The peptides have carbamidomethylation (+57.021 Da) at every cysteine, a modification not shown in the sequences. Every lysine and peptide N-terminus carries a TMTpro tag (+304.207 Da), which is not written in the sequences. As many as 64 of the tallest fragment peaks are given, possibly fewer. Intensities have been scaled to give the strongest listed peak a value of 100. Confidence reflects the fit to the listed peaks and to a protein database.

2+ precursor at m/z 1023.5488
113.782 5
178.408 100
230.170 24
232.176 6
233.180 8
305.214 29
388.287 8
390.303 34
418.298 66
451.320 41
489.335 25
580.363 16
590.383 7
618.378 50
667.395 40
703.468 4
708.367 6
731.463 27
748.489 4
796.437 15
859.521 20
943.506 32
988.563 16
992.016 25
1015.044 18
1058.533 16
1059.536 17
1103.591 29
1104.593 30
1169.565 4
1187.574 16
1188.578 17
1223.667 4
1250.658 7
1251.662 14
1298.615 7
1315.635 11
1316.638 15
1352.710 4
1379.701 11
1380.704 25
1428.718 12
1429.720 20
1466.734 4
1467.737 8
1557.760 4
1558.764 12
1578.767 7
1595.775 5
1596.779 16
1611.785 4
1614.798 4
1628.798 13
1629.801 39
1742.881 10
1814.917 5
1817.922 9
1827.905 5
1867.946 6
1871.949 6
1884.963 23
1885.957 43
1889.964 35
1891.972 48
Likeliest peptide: IAELQEDFESEK
How sure: 99%
Elemental formula: C78[13C]14H146N16[15N]4O31 | Calculated monoisotopic mass: 2045.0814 Da | Error: +0.8 ppm | Bond coverage: 11 of 11 | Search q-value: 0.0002 | Protein match: Myosin-10 (MYH10, P35580) | Protein positions: 1120-1131 | Neutral mass: 2045.083 Da | Specificity: one end was not made by the enzyme
Peak assignments: {"cleaved tag": 305.214, "a1": 390.303, "b1": 418.298, "y1": 451.320, "b2": 489.335, "y2": 580.363, "a3": 590.383, "b3": 618.378, "y3": 667.395, "a4": 703.468, "b4": 731.463, "y4": 796.437, "b5": 859.521, "y5": 943.506, "b6": 988.563, "p-NH3++": 1015.044, "y6": 1058.533, "y6 iso1": 1059.536, "b7": 1103.591, "b7 iso1": 1104.593, "y7-H2O": 1169.565, "y7": 1187.574, "y7 iso1": 1188.578, "b8": 1250.658, "y8-NH3": 1298.615, "y8": 1315.635, "y8 iso1": 1316.638, "b9": 1379.701, "y9": 1428.718, "y9 iso1": 1429.720, "b10": 1466.734, "y10": 1557.760, "b11": 1595.775, "y11-NH3": 1611.785, "y11": 1628.798}

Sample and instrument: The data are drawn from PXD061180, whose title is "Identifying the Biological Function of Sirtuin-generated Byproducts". The sample analysed here came from Homo sapiens. Conditions of this sample: strain: HCT116; material: cell lysate; extract: soluble fraction after 48-58 °C heat gradient; multiplexed treatments: water control, O-acetyl-ADP-ribose, ADP-ribose, nicotinamide, NAD, AMP (1 mM each). Digestion enzyme: trypsin. Instrument = Orbitrap Fusion Lumos; fragmentation = HCD.